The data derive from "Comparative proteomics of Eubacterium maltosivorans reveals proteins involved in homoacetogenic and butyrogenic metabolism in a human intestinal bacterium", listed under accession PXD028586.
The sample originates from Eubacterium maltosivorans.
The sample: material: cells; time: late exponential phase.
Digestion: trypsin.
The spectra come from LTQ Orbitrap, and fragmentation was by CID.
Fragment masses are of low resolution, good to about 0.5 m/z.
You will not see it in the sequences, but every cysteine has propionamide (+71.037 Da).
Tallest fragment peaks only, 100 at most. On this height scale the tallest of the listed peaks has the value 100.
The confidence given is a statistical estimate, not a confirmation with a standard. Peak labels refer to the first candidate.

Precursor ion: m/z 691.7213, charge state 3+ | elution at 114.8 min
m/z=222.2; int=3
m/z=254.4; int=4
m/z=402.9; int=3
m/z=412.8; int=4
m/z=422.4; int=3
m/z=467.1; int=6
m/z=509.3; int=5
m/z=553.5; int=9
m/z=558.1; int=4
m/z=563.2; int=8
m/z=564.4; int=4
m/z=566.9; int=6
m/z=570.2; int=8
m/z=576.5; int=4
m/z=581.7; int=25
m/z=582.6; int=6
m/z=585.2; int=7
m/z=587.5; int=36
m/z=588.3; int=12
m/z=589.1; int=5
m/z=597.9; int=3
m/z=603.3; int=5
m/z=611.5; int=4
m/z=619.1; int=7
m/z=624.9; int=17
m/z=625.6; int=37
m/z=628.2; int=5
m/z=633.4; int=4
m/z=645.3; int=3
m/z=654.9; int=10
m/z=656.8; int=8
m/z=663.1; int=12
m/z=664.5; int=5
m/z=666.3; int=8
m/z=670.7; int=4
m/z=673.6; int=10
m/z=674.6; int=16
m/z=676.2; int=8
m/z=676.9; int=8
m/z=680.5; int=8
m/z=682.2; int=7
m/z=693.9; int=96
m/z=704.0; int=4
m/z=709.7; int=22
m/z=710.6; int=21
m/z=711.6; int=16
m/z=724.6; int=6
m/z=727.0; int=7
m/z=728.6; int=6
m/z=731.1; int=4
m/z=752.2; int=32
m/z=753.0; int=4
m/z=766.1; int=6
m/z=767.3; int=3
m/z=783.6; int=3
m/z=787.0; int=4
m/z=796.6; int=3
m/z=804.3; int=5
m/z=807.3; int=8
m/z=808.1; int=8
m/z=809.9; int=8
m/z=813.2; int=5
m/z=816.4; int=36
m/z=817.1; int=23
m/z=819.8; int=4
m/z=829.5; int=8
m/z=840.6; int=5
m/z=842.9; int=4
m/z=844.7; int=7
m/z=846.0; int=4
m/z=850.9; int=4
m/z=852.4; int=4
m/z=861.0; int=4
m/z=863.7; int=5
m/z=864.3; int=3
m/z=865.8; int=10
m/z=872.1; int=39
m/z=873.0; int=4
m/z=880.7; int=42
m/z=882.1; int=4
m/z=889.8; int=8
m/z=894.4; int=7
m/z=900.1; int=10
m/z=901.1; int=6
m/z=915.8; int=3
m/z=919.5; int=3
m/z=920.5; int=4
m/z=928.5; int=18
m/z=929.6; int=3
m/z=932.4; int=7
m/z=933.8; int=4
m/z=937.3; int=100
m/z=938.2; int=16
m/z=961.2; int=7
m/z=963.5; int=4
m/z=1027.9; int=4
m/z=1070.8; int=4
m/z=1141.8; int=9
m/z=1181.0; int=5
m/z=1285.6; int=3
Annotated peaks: y5 563.2 | y6 +I 676.2 | y8 +QK 932.4 | y13^2 752.2 | y14^2 +E 816.4 | y15^2 +Q 880.7 | y16^2 +L 937.3 | y17^3 +L 663.1 | b10 1141.8 | y10^2 or y15^3 587.5 | y5 13C 564.4
Best match: SLLQETLDKIQKIDETAK (0.99)
Mods: none
Formula: C90H157N23O32
Mass error: +2.7 ppm
Intensity explained: 28%
Bond coverage: 8 of 17
Taxon: Eubacterium maltosivorans